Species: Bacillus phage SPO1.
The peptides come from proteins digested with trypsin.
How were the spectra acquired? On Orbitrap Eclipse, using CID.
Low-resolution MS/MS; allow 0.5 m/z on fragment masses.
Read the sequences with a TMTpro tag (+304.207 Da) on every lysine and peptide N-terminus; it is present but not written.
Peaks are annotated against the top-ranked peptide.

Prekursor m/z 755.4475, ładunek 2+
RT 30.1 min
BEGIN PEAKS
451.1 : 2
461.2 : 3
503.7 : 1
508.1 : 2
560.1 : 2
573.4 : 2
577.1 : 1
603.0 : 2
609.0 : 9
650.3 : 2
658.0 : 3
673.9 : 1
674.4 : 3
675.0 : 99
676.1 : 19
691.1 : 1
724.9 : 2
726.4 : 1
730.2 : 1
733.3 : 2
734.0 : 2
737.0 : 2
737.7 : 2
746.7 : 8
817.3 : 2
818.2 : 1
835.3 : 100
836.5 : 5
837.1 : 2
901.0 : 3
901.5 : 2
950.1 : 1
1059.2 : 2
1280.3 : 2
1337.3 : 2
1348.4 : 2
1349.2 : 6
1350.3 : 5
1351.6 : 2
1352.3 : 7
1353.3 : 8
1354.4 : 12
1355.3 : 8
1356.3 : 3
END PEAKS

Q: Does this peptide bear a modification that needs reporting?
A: Nope.

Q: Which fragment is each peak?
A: 609.0 -> y(3) +TGK, 835.3 -> y(5) +PE, 461.2 -> b(1) +R, 675.0 -> b(3) +VD, 658.0 -> b(3)-NH3, 676.1 -> b(3) M+1, 836.5 -> y(5) M+1

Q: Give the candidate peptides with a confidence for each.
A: RVDPETGK
Posterior probability: 99%

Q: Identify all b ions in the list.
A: b1 and b3.

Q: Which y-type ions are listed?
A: y3 and y5.